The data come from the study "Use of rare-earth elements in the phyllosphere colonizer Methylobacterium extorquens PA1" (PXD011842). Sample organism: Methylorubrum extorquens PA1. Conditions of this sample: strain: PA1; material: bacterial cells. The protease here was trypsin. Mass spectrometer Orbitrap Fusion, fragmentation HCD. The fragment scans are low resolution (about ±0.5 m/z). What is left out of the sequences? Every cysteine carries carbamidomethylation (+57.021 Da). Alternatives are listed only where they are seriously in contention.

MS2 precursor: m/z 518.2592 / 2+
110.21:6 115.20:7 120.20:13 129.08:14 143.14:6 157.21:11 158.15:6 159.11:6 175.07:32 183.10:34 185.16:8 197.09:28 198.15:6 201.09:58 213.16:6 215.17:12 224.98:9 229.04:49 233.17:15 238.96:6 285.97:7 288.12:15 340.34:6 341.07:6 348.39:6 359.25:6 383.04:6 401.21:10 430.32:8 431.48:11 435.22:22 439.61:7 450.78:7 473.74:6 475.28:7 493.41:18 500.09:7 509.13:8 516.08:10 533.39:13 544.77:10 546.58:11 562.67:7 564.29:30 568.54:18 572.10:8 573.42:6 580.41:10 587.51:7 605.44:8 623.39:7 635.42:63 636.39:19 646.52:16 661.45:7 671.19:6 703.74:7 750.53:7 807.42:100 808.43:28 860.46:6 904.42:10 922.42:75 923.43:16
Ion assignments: 175.07 = y1, 288.12 = y2, 435.22 = y3, 564.29 = y4, 635.42 = y5, 807.42 = y7, 922.42 = y8, 229.04 = b2, 285.97 = b3, 401.21 = b4, 904.42 = y8-H2O, 383.04 = b4-H2O, 201.09 = a2, 636.39 = y5 isotope, 808.43 = y7 isotope, 923.43 = y8 isotope
Possible peptides:
1. IDGDAEFLR (99%)
PTMs: none
Monoisotopic mass: 1034.5033 Da
Precursor mass error: +0.6 ppm
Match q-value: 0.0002
Precursor neutral mass: 1034.504 Da